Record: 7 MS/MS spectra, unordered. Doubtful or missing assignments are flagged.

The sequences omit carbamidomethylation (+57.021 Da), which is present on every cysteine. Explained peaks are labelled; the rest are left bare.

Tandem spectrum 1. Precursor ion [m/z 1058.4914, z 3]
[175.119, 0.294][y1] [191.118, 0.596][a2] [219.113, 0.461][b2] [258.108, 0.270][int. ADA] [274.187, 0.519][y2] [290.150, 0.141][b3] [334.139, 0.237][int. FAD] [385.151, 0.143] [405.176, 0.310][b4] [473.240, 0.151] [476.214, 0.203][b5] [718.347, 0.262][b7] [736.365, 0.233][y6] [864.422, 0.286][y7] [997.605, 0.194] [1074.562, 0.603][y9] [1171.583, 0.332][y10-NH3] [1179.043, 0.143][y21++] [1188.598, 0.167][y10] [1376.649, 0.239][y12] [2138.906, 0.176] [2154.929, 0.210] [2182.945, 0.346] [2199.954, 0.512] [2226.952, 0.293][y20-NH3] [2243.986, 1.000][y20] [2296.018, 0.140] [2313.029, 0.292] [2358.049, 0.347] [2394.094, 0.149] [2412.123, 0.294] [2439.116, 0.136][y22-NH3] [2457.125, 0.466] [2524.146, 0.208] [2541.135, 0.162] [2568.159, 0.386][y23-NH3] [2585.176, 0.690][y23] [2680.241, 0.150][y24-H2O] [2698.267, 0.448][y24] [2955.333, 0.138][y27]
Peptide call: AFADALEVIPMALSENSGMNPIQTMTEVR and a calcium ion in place of two protons (+37.947 Da), position not fixed by the fragments
Reliability: 0.90
Protein: T-complex protein 1 subunit epsilon (Cct5, G3H7K5)
Protein positions: 450-478
Observed mass: 3172.452 Da

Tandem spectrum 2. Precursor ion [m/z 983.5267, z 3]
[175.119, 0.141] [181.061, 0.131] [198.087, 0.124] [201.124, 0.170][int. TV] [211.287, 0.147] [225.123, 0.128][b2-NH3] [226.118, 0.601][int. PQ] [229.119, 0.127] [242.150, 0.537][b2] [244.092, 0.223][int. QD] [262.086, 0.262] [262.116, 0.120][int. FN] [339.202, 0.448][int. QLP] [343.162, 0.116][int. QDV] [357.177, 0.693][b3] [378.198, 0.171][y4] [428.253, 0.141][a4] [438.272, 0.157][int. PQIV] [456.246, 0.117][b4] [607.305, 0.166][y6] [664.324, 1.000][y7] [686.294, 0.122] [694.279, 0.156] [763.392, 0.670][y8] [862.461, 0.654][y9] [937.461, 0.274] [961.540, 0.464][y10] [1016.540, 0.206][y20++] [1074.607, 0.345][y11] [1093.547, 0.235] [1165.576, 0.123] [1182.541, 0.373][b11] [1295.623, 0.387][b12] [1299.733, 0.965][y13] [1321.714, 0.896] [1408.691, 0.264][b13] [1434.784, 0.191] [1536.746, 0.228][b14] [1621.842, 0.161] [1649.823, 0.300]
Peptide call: LQDVFNTVGADIIQLPQIVVVGTQSSGK with a sodium ion in place of a proton (+21.982 Da); the site is not settled
Reliability: 0.90
Protein: Dynamin-1-like protein (Dnm1l, A0A8C2QMP3)
Protein positions: 11-38
Observed mass: 2947.558 Da

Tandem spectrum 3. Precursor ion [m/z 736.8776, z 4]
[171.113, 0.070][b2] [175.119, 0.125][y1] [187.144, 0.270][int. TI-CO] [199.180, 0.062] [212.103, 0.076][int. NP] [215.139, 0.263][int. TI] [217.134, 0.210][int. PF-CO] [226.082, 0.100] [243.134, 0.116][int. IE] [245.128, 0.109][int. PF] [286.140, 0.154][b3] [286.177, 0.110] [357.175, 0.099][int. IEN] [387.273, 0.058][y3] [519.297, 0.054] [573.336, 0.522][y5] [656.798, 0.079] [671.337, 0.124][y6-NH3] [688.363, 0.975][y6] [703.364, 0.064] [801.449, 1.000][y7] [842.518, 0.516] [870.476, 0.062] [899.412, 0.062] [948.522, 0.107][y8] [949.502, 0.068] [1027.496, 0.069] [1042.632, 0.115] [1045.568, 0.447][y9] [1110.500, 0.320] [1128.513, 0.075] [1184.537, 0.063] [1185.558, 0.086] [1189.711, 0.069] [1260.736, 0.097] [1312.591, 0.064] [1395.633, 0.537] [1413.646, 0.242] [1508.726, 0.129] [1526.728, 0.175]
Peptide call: LGDPAEYAHM[Oxidation]VQTIIENPFLN[Deamidated]GEVIR isolated at M+1
Reliability: 0.75
Observed mass: 2943.481 Da (M+1 peak)

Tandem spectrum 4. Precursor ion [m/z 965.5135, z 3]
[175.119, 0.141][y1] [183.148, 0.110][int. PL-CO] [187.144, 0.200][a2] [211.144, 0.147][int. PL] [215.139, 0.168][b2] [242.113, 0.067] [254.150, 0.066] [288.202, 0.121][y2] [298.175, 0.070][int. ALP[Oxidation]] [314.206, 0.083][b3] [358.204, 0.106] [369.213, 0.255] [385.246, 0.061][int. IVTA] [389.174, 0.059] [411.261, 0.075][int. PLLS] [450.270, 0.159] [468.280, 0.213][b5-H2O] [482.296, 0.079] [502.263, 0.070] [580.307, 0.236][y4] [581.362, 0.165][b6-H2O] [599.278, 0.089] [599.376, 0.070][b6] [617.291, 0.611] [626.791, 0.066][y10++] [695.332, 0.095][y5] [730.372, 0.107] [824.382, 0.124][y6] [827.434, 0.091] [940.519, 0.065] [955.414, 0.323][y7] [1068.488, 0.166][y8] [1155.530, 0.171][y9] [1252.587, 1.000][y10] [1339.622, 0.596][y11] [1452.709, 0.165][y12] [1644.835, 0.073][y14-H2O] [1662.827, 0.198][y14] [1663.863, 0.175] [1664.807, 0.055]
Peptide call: TIVTALP[Oxidation]GSFLDPLLSPSLMEDYELR isolated at M+1
Reliability: 0.90
Calculated mass: 2892.4831 Da
Bond coverage: 15 of 25
Protein: Protein EFR3 homolog A (LOC103158858, A0A9J7K9S2)
Protein positions: 460-485
Observed mass: 2893.519 Da (M+1 peak)

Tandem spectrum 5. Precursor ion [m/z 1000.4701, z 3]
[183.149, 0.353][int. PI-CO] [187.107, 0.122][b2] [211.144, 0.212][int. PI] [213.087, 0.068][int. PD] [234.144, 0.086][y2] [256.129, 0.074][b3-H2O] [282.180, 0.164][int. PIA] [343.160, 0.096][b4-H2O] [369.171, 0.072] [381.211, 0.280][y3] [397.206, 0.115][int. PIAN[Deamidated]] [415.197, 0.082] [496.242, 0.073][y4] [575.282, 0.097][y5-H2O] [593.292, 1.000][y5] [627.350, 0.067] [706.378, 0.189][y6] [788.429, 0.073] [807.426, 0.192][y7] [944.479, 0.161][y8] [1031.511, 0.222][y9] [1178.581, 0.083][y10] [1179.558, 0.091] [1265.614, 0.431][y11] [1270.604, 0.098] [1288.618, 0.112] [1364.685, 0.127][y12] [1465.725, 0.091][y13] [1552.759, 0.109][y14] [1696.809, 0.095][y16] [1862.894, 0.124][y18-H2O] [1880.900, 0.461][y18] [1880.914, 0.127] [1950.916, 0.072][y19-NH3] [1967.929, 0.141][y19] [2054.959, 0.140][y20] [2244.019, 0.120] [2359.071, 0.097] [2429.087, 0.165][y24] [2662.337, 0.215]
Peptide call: VSSSPIAN[Deamidated]GMSSPSGSSTVSFSHTLPDFSK
Reliability: 0.85
Calculated mass: 2998.3866 Da
Bond coverage: 19 of 29
Observed mass: 2998.388 Da

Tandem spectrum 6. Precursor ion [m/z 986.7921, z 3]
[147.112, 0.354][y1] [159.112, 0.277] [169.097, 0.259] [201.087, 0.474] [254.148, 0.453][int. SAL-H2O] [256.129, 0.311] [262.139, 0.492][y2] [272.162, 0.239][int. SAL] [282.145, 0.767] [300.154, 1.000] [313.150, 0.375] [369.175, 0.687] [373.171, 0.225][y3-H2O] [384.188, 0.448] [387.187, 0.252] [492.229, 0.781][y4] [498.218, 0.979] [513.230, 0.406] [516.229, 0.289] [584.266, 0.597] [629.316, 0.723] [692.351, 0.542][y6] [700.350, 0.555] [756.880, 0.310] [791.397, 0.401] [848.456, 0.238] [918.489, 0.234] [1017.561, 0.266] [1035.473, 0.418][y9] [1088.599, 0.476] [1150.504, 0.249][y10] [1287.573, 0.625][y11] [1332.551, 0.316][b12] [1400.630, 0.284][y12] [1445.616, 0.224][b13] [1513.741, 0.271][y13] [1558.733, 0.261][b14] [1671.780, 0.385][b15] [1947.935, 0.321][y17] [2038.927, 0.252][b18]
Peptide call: ASVS[Phospho]ELACIYSALILHDDEVTVTEDK
Reliability: 0.40
Next best: ASVSELACIY[Phospho]SALILHDDEVTVTEDK (prob. 0.20); AS[Phospho]VSELACIYSALILHDDEVTVTEDK (prob. 0.15)
The fragments leave the site open.
Observed mass: 2957.354 Da

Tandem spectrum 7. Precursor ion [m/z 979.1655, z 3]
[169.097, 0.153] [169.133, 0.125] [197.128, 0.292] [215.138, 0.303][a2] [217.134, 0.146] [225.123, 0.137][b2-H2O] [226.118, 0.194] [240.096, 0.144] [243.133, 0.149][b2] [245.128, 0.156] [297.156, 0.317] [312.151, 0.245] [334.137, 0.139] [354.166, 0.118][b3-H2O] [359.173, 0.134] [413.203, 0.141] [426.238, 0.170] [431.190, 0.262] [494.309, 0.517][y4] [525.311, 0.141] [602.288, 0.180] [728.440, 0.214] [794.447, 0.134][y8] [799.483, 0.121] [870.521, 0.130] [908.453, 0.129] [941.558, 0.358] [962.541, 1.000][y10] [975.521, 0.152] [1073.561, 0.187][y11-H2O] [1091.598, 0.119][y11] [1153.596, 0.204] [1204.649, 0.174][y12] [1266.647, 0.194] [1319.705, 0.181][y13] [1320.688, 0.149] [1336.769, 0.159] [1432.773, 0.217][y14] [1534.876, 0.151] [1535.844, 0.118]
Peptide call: EIEQSIEALN[Deamidated]MLMLDLEPASAAAPLHK
Reliability: 0.55
Next best: EIEQ[Deamidated]SIEALNMLMLDLEPASAAAPLHK (prob. 0.20); EIEQSIEALNMLMLDLEPASAAAPLHK isolated at M+1 (prob. 0.15)
A deamidated peptide is hard to tell from a heavier isotope of the unmodified one.
Observed mass: 2934.475 Da

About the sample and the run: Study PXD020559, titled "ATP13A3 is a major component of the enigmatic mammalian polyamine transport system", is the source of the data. The sample analysed here came from Cricetulus griseus. The study asks why mutant Chinese hamster ovary cells (CHO-MG) take up less polyamine and resist the polyamine synthesis inhibitor MGBG. Label-free membrane proteomics compared four biological replicates each of wild-type CHO and CHO-MG cells, alongside genome sequencing and knockdown or complementation of ATP13A3. Protease for the digest: trypsin. Instrument of acquisition: Q Exactive HF. Where isotope peaks gave a fragment's charge, it was converted to its singly charged m/z.